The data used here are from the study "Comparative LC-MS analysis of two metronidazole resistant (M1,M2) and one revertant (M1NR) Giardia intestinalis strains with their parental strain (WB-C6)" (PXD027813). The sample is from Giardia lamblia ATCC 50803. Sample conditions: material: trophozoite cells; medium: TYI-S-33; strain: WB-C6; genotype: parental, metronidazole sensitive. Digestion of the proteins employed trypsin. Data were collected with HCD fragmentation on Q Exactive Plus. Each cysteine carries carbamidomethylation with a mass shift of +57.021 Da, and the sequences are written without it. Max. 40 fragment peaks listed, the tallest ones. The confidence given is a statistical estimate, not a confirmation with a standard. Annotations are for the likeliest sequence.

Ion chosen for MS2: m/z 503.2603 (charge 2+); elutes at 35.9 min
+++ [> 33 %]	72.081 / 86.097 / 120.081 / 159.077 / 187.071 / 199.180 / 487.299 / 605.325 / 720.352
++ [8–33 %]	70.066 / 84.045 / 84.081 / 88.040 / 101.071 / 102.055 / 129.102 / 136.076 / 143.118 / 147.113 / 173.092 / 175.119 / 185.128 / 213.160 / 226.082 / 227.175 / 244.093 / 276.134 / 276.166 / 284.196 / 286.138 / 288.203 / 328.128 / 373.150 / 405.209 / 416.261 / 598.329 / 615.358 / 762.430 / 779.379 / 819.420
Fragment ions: y1 +R at 175.119; y2 +I at 288.203; y3 +Q at 416.261; y4 +A at 487.299; y5 +Q at 615.358; y6 +F at 762.430; b2 +EN at 244.093; y5-NH3 at 598.329; b2-H2O at 226.082; b3-H2O at 373.150; a1 at 102.055; Imm-E-H2O at 84.045; Imm-L/I at 86.097; Imm-Q at 101.071; Imm-F at 120.081
Sequence: ENFQAQIR 99%
Elemental formula: C43H68N14O14; Error: +2.1 ppm; Cleavages seen: 6 of 7; Protein: Lysine--tRNA ligase (GL50803_0016766, A8BEL5); Residues: 508-515; Species: Giardia intestinalis